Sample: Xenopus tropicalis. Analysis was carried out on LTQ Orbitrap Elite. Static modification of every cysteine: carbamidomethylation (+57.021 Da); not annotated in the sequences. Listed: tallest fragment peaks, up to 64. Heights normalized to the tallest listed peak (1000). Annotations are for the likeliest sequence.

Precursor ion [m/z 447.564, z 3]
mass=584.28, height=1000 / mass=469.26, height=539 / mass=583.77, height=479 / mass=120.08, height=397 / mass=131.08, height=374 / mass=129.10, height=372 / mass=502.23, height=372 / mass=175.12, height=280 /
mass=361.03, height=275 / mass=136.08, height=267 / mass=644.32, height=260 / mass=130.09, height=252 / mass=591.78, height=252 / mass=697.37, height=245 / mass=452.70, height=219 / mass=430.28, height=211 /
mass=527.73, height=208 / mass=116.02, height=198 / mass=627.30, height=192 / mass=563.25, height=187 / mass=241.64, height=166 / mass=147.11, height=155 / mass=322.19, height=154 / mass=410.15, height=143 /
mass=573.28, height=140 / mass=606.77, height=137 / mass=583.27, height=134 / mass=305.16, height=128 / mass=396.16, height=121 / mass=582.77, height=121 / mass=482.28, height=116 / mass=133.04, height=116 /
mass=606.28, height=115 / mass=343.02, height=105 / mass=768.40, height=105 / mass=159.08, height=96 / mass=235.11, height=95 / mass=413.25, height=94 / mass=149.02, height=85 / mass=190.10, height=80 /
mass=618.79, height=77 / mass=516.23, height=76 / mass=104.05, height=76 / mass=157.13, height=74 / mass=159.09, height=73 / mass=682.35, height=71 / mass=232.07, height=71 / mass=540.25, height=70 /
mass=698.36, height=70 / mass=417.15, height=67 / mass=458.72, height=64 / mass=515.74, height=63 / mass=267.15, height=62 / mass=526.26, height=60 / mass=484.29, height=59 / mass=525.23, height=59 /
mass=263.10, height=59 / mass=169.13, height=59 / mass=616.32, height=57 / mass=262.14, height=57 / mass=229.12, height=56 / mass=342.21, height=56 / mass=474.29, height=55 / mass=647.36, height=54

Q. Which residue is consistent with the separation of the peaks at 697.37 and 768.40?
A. The spacing comes out at 71.03. That corresponds to alanine (A), residue mass 71.04.

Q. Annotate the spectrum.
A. 175.12 y1, 322.19 y2, 469.26 y3, 584.28 y4, 697.37 y5, 768.40 y6, 342.21 b3, 413.25 b4, 573.28 b5, 644.32 b6, 305.16 y2-NH3, 627.30 b6-NH3, 616.32 a6, 417.15 internal-NACA, 120.08 Imm-F, 133.04 Imm-C(cam), 698.36 y5+i

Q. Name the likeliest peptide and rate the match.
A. KVNACALDFFR (99%)